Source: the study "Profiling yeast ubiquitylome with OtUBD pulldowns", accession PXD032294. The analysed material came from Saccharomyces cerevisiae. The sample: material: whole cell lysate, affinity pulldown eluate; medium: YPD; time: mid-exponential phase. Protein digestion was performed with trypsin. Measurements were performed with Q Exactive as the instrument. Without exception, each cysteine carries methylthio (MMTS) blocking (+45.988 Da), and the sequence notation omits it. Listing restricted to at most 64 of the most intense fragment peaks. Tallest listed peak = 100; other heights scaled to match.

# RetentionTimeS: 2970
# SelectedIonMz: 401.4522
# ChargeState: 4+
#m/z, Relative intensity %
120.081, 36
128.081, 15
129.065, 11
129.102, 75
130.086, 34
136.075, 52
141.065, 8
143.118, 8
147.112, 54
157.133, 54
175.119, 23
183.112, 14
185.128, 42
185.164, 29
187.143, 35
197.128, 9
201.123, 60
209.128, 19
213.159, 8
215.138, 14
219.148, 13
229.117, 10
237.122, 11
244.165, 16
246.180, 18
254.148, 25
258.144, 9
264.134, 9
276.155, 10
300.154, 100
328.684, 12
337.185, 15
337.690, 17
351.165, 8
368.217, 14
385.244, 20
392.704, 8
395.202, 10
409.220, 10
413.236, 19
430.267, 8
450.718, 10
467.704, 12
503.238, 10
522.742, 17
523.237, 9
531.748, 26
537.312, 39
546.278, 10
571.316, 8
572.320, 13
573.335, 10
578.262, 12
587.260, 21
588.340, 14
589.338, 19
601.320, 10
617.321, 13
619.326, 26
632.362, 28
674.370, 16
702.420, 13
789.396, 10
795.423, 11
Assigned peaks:
- y1, 147.112
- y4, 537.312
- y5, 674.370
- y5++, 337.690
- y6, 789.396
- y6++, 395.202
- y8++, 503.238
- y9++, 531.748
- b2, 185.128
- b3, 300.154
- b4, 413.236
- y1-H2O, 129.102
- y1-NH3, 130.086
- y5-H2O++, 328.684
- y7-H2O++, 450.718
- y9-H2O++, 522.742
- y9-NH3++, 523.237
- y10-NH3++, 587.260
- a2, 157.133
- a4, 385.244
- internal-DL-CO, 201.123
- internal-DL, 229.117
- imm(F), 120.081
Candidate sequences:
#1 LADLQGSEDHSFRK, 99%
Calculated monoisotopic mass: 1601.7798 Da
Error: -0.1 ppm
Neutral mass: 1601.780 Da
Peptide ends: one end was not made by the enzyme
Order not shown by the fragments: L1-A2, S7-E8, S11-R13